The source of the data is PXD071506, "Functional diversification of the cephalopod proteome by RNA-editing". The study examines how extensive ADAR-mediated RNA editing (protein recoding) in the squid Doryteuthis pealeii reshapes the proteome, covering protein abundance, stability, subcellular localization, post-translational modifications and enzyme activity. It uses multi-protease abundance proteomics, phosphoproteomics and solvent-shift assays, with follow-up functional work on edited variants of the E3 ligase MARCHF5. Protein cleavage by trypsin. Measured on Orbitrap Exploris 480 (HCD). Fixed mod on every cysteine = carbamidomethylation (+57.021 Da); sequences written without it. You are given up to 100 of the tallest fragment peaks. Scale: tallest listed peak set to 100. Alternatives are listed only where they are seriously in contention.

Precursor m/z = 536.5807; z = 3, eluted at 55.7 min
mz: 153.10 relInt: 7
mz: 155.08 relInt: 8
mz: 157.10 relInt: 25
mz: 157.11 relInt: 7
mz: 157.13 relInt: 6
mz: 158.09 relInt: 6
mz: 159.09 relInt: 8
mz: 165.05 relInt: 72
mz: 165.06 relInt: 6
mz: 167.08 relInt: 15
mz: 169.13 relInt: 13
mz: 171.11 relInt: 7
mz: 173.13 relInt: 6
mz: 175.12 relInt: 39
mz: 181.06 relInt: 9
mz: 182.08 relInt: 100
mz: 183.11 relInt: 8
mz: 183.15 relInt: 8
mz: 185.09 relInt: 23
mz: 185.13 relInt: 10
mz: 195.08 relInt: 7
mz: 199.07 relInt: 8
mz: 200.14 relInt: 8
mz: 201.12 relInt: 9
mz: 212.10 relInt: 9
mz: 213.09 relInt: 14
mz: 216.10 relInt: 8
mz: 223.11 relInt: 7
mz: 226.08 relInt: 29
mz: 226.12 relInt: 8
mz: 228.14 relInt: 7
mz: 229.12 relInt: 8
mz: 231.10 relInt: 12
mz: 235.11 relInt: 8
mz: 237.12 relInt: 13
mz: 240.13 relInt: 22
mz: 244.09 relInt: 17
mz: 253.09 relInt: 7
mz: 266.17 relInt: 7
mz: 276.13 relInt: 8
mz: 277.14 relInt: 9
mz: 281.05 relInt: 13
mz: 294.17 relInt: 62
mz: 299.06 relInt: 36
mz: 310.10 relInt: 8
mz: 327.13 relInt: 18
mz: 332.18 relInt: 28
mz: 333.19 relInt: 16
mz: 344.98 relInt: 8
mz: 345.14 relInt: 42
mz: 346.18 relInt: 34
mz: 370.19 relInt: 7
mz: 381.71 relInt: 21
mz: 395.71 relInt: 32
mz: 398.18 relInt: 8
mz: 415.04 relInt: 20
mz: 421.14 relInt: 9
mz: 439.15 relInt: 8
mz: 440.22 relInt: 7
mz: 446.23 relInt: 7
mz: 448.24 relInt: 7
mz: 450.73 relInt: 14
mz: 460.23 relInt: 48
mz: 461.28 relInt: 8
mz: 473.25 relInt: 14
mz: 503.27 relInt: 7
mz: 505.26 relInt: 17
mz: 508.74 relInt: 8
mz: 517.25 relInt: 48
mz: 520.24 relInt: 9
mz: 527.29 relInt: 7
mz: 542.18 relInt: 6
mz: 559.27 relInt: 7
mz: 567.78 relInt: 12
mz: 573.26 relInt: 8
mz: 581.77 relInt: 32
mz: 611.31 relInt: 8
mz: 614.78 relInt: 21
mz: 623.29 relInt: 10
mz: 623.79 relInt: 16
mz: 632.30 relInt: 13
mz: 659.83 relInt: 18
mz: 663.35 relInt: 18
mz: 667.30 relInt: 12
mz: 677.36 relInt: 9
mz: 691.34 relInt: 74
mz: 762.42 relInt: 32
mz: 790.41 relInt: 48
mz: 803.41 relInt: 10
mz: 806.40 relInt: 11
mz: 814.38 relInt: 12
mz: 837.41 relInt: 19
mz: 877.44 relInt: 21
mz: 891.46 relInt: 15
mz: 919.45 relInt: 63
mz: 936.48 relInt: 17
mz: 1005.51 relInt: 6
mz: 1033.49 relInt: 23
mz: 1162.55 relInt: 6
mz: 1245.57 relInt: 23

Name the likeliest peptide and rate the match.
RHPGGWVENETYY
Probability correct: 0.99

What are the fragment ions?
182.08 is y1; 345.14 is y2; 294.17 is b2; 448.24 is b4; 505.26 is b5; 691.34 is b6; 346.18 is b6 2+; 790.41 is b7; 395.71 is b7 2+; 919.45 is b8; 460.23 is b8 2+; 1033.49 is b9; 517.25 is b9 2+; 1162.55 is b10; 581.77 is b10 2+; 632.30 is b11 2+; 277.14 is b2-NH3; 508.74 is b9-NH3 2+; 573.26 is b10-NH3 2+; 1245.57 is b11-H2O; 623.29 is b11-H2O 2+; 266.17 is a2; 663.35 is a6; 762.42 is a7; 891.46 is a8; 155.08 is internal PG; 201.12 is internal VE-CO; 212.10 is internal PGG; 213.09 is internal ET-H2O; 216.10 is internal EN-CO; 226.08 is internal EN-H2O; 229.12 is internal VE; 231.10 is internal ET; 244.09 is internal EN; 398.18 is internal PGGW; 159.09 is imm(W)

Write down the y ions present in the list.
y1 and y2.

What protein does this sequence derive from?
Sodium/potassium-transporting ATPase subunit alpha (A4LAB2, Doryteuthis pealeii), residues 1016 to 1028.